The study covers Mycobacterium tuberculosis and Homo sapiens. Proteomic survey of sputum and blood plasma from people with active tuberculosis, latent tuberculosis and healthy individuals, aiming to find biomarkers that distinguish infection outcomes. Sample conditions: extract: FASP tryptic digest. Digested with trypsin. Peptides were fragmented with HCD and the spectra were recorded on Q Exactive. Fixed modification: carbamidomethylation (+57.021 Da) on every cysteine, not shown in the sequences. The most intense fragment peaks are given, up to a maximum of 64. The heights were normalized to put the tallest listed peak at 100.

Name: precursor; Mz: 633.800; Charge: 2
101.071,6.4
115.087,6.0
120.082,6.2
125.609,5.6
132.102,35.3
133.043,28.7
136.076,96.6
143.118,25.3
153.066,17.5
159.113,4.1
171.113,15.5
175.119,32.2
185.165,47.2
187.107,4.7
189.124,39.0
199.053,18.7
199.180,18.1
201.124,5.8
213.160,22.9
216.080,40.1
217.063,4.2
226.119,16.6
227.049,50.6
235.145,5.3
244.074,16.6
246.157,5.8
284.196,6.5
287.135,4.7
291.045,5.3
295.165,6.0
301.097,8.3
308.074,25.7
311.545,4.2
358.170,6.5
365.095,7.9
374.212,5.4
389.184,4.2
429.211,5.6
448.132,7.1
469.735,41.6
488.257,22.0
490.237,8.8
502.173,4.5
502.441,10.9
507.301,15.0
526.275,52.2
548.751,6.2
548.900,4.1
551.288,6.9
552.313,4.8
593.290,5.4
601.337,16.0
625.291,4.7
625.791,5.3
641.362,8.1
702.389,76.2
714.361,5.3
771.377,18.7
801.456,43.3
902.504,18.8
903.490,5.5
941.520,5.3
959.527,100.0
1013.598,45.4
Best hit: CM[+15.9949]GTVTLNQAR
Estimated probability: 99%
Molecular formula: C49H87N17O18S2 | Calculated mass: 1265.5856 Da | Protein: Cathelicidin antimicrobial peptide (CAMP, P49913) | Protein positions: 108-118 | Species: Homo sapiens | Measured neutral mass: 1265.585 Da
Peak identities: 101.071 -> Q immonium, 133.043 -> a1, 175.119 -> y1, 244.074 -> b2-CH4SO, 246.157 -> y2, 301.097 -> b3-CH4SO, 308.074 -> b2, 365.095 -> b3, 374.212 -> y3, 448.132 -> b4-H2O, 488.257 -> y4, 601.337 -> y5, 625.291 -> precursor-NH3^2, 625.791 -> precursor-NH3^2+i, 702.389 -> y6, 801.456 -> y7, 902.504 -> y8, 941.520 -> y9-H2O, 959.527 -> y9